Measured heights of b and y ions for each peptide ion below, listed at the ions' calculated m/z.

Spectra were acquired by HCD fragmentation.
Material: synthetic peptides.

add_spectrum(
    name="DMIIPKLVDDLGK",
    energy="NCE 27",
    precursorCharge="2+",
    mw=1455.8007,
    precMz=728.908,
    msms=[
    (147.113, 4, "y1"),
    (204.134, 9, "y2"),
    (247.075, 37, "b2"),
    (317.218, 13, "y3"),
    (360.159, 78, "b3"),
    (432.245, 8, "y4"),
    (444.263, 1, "y8²⁺"),
    (473.243, 13, "b4"),
    (492.790, 23, "y9²⁺"),
    (547.272, 3, "y5"),
    (549.332, 16, "y10²⁺"),
    (570.296, 1, "b5"),
    (605.874, 8, "y11²⁺"),
    (646.341, 4, "y6"),
    (671.394, 8, "y12²⁺"),
    (759.425, 5, "y7"),
    (811.475, 1, "b7"),
    (887.520, 3, "y8"),
    (984.572, 100, "y9"),
    (1025.570, 4, "b9"),
    (1097.656, 13, "y10"),
    (1140.597, 6, "b10"),
    (1210.741, 4, "y11"),
    (1253.681, 1, "b11"),
    (1310.702, 1, "b12")
]
)

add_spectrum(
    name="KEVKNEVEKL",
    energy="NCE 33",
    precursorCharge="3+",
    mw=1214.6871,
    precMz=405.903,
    msms=[
    (132.102, 77, "y1"),
    (244.658, 5, "y4²⁺"),
    (258.145, 54, "b2"),
    (260.197, 100, "y2"),
    (357.213, 60, "b3"),
    (364.701, 9, "b6²⁺"),
    (389.239, 49, "y3"),
    (430.248, 18, "y7²⁺"),
    (478.756, 23, "b8²⁺"),
    (479.782, 15, "y8²⁺"),
    (485.308, 25, "b4"),
    (488.308, 38, "y4"),
    (544.303, 15, "y9²⁺"),
    (599.351, 19, "b5"),
    (617.350, 26, "y5"),
    (728.394, 26, "b6"),
    (731.393, 34, "y6"),
    (827.462, 14, "b7"),
    (859.488, 26, "y7"),
    (956.505, 23, "b8")
]
)

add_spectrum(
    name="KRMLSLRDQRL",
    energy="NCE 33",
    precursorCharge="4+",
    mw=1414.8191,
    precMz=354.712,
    msms=[
    (132.102, 22, "y1"),
    (285.203, 2, "b2"),
    (288.203, 2, "y2"),
    (344.198, 14, "y5²⁺"),
    (400.741, 19, "y6²⁺"),
    (416.262, 42, "y3"),
    (429.915, 43, "y10³⁺"),
    (444.257, 100, "y7²⁺"),
    (500.790, 19, "b8²⁺"),
    (500.799, 19, "y8²⁺"),
    (531.289, 7, "y4"),
    (564.819, 1, "b9²⁺"),
    (566.319, 8, "y9²⁺")
]
)

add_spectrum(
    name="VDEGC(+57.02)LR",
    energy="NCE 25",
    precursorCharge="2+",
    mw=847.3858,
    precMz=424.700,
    msms=[
    (175.119, 7, "y1"),
    (215.103, 45, "b2"),
    (253.131, 1, "y4²⁺"),
    (288.203, 4, "y2"),
    (317.652, 1, "y5²⁺"),
    (344.145, 4, "b3"),
    (375.166, 2, "y6²⁺"),
    (401.167, 1, "b4"),
    (448.234, 5, "y3"),
    (505.255, 38, "y4"),
    (561.197, 1, "b5"),
    (634.298, 95, "y5"),
    (674.281, 1, "b6"),
    (749.325, 100, "y6")
]
)

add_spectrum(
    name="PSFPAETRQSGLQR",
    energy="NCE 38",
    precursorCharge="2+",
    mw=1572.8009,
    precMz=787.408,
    msms=[
    (175.119, 91, "y1"),
    (185.092, 100, "b2"),
    (303.178, 6, "y2"),
    (332.160, 17, "b3"),
    (416.262, 3, "y3"),
    (422.741, 5, "y7²⁺"),
    (429.213, 7, "b4"),
    (473.265, 60, "y8²⁺"),
    (500.250, 4, "b5"),
    (560.315, 24, "y5"),
    (621.831, 42, "y11²⁺"),
    (688.374, 31, "y6"),
    (695.365, 23, "y12²⁺"),
    (738.881, 14, "y13²⁺"),
    (945.522, 9, "y8"),
    (1242.655, 8, "y11"),
    (1271.638, 4, "b12"),
    (1399.696, 17, "b13")
]
)

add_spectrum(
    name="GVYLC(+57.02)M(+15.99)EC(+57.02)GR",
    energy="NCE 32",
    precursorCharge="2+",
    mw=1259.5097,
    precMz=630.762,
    msms=[
    (157.097, 20, "b2"),
    (175.119, 32, "y1"),
    (232.140, 15, "y2"),
    (320.160, 64, "b3"),
    (392.171, 21, "y3"),
    (414.643, 40, "y6²⁺"),
    (433.245, 5, "b4"),
    (471.186, 24, "y7²⁺"),
    (521.214, 26, "y4"),
    (552.717, 22, "y8²⁺"),
    (668.249, 37, "y5"),
    (740.311, 10, "b6"),
    (828.280, 100, "y6"),
    (941.364, 54, "y7"),
    (1104.427, 25, "y8")
]
)